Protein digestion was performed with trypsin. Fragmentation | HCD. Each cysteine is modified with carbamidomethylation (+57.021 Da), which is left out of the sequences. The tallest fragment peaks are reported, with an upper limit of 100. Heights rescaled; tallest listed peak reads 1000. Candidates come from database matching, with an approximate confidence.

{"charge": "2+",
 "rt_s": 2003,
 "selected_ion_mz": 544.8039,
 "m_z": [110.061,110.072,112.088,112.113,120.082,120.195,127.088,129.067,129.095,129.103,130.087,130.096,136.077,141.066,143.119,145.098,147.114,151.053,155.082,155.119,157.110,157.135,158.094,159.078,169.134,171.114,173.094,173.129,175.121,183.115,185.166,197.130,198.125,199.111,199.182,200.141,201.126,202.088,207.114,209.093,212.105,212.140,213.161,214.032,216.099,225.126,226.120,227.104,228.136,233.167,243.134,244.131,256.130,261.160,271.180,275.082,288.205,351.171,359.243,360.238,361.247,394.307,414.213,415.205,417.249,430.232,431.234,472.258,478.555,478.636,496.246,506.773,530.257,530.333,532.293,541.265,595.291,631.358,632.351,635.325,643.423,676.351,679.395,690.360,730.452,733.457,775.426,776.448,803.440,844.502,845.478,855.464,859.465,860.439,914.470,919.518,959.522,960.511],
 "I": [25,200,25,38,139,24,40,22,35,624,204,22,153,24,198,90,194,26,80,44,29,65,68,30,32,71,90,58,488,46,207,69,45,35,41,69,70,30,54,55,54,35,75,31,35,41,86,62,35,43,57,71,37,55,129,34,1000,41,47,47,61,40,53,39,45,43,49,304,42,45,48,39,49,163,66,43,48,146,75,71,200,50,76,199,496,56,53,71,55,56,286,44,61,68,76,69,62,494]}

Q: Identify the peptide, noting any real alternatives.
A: KDN[Deamidated]SILEIR - near certain, 99%

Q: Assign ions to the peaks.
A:
  112.088 Imm-R-NH3
  157.110 y_1-H2O+
  158.094 y_1-NH3+
  175.121 y_1+
  226.120 b_2-H2O+
  227.104 b_2-NH3+
  244.131 b_2+
  271.180 y_2-NH3+
  288.205 y_2+
  417.249 y_3+
  530.333 y_4+
  541.265 b_5-H2O+
  643.423 y_5+
  730.452 y_6+
  845.478 y_7+
  960.511 y_8+

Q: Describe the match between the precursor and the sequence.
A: Calculated m/z 544.8009 implies an error of +5.4 ppm.

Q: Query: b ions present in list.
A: b2.

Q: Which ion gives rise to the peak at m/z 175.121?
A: The ion observed at m/z 175.121 is y_1+. It represents the last residue (R), charge 1+.

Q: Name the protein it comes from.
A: Leucine-rich repeat transmembrane protein FLRT1 (FLRT1, Q9NZU1), residues 607 to 615; it is shared, with other genes numbering 1.